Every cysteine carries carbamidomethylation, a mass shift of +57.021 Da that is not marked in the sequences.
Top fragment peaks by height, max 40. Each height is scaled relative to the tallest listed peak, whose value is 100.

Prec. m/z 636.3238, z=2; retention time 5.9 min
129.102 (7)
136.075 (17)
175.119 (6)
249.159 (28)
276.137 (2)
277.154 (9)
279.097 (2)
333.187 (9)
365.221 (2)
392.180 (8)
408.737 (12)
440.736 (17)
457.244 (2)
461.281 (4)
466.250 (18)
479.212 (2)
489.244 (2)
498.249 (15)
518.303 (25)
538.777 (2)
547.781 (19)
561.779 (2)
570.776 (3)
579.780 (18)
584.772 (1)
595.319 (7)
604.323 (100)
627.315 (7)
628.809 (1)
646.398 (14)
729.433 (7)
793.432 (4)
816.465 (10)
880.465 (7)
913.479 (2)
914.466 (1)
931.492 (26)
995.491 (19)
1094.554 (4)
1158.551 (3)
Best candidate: LYDSM(ox)KGKGTR (firm, 99%)
Mods: oxidation on M5
Calculated monoisotopic mass: 1270.6340 Da
Intensity explained: 94%
Backbone bonds with an ion: 9 of 10
Peak assignments: 136.075: imm(Y), 175.119: y1, 249.159: a2, 276.137: internal M(ox)K, 277.154: b2, 279.097: internal YD, 333.187: y3, 392.180: b3, 408.737: y8-CH4SO^2, 440.736: y8^2, 461.281: y4, 466.250: y9-CH4SO^2, 479.212: b4, 489.244: y9-H2O^2, 498.249: y9^2, 518.303: y5, 547.781: y10-CH4SO^2, 570.776: y10-H2O^2, 579.780: y10^2, 604.323: parent-CH4SO^2, 627.315: parent-H2O^2, 646.398: y6, 729.433: y7-CH4SO, 793.432: y7, 816.465: y8-CH4SO, 880.465: y8, 931.492: y9-CH4SO, 995.491: y9, 1094.554: y10-CH4SO, 1158.551: y10

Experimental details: Derived from Homo sapiens. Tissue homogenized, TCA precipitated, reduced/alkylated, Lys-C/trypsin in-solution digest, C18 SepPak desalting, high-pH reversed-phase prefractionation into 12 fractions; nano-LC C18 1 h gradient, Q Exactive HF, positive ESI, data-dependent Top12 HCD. Experimental condition: material: right atrium biopsy; clinical group: mitral valve regurgitation; fraction: 3. The protein sample was treated with trypsin for digestion. Which fragmentation method? HCD.